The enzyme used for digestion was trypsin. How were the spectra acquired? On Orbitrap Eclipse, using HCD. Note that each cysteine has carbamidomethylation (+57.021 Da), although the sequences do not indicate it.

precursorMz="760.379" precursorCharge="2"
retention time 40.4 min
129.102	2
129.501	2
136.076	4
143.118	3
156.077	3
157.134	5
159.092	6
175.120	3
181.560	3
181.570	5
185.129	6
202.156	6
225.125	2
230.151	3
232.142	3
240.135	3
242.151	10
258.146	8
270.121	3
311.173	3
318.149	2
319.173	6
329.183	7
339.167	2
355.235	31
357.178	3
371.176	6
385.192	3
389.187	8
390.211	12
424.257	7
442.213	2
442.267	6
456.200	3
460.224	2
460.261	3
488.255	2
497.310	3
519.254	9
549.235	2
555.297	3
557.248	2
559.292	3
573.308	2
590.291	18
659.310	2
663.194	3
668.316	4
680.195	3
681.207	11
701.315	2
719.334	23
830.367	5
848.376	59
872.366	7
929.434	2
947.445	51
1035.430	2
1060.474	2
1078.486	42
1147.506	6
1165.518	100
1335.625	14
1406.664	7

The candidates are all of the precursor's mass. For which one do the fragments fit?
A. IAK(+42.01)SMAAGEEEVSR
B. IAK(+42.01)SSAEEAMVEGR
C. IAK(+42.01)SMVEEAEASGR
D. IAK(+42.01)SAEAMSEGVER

The answer is C.

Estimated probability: 0.99
Explained peaks: 143.118 immonium K(ac), 157.134 a2, 175.120 y1, 185.129 b2, 230.151 int. K(+42.01)S-CO, 232.142 y2, 240.135 int. K(+42.01)S-H2O, 242.151 int. AK(+42.01), 258.146 int. K(+42.01)S, 311.173 int. AK(+42.01)S-H2O, 318.149 int. SMV, 319.173 y3, 329.183 int. AK(+42.01)S, 355.235 b3, 371.176 int. K(+42.01)SM-H2O, 389.187 int. K(+42.01)SM, 390.211 y4, 424.257 b4-H2O, 442.267 b4, 460.224 int. AK(+42.01)SM, 488.255 int. K(+42.01)SMV, 519.254 y5, 555.297 b5-H2O, 573.308 b5, 590.291 y6, 659.310 y12-H2O²⁺, 668.316 y12²⁺, 719.334 y7, 830.367 y8-H2O, 848.376 y8, 929.434 y9-H2O, 947.445 y9, 1060.474 y10-H2O, 1078.486 y10, 1147.506 y11-H2O, 1165.518 y11, 1335.625 y12, 1406.664 y13